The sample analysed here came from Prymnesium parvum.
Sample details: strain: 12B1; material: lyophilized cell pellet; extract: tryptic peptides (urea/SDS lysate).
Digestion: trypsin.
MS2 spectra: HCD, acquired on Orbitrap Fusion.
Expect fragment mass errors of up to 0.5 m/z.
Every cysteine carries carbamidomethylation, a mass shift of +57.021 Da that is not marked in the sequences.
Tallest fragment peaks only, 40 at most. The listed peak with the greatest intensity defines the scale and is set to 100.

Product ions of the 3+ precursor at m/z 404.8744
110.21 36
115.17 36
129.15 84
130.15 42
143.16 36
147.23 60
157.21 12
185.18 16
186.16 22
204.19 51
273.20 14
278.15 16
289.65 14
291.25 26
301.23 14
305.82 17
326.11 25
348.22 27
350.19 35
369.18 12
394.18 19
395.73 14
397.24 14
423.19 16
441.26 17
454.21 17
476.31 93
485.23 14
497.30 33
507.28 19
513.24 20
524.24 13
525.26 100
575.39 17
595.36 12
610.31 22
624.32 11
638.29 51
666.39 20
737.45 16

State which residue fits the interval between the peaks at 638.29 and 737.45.
It works out to 99.16, which fits valine (V) (residue mass 99.07).

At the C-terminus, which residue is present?
Lysine, written K.

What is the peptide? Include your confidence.
MGHAGAIVAGGSGK, probability 99%

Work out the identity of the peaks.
{"147.23": "y1 +K", "204.19": "y2 +G", "291.25": "y3 +S", "348.22": "y4 +G", "476.31": "y6 +AG", "575.39": "y7 +V", "326.11": "b3 +MGH", "397.24": "b4 +A", "454.21": "b5 +G", "525.26": "b6 +A", "638.29": "b7 +I", "737.45": "b8 +V", "129.15": "y1-18", "186.16": "y2-18", "273.20": "y3-18", "507.28": "b6-18", "395.73": "b9-18^2", "369.18": "b8^2 or a4", "110.21": "imm H"}

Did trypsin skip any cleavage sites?
The peptide contains none.